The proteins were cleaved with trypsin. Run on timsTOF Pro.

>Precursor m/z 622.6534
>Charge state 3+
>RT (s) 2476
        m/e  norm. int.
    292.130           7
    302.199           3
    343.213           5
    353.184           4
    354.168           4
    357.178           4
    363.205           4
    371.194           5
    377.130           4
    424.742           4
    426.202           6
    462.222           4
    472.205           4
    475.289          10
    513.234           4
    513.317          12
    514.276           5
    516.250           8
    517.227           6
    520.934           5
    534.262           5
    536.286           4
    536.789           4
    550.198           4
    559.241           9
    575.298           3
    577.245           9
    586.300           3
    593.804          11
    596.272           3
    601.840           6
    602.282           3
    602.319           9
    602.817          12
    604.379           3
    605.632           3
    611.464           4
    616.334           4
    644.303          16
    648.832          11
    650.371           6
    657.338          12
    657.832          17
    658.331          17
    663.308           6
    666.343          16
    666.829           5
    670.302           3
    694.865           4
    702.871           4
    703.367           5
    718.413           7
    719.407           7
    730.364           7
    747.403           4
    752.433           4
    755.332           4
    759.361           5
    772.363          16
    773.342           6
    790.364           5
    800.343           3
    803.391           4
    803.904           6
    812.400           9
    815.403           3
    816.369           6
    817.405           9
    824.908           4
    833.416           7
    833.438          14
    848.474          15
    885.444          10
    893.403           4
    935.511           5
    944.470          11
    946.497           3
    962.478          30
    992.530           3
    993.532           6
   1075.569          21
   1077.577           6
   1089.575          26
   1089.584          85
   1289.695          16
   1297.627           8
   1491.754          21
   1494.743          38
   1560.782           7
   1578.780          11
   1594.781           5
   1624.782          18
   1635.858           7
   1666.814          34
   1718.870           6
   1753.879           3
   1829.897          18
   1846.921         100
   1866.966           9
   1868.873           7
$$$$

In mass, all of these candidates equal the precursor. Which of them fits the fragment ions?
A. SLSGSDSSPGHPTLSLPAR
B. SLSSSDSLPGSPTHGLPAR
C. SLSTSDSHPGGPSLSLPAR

It is B, SLSSSDSLPGSPTHGLPAR. Matched ions (b and y): 3 for A, 16 for B and 3 for C.

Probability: 99%
Peaks accounted for: 1089.584 [y11] | 1491.754 [y15] | 1289.695 [y13] | 848.474 [y8] | 513.317 [y5] | 1578.780 [y16] | 559.241 [b6-H2O] | 577.245 [b6] | 1560.782 [y16-H2O] | 833.416 [y17(2+)] | 650.371 [y6] | 601.840 [y12(2+)] | 703.367 [y14(2+) 13C] | 935.511 [y9] | 343.213 [y3] | 759.361 [b8-H2O] | 536.789 [y11-NH3(2+)] | 536.286 [y11-H2O(2+)] | 702.871 [y14(2+)] | 377.130 [int. SSSD] | 462.222 [b5] | 357.178 [b4-H2O] | 424.742 [y8(2+)] | 824.908 [y17-NH3(2+)] | 992.530 [y10]
Probably mixed in: QLEYQQLEDDKLSQK, 3+, precursor 622.31. Ions: 371.194 [b3] | 475.289 [y4] | 718.413 [y6] | 833.438 [y7] | 962.478 [y8] | 1075.569 [y9] | 1494.743 [y12]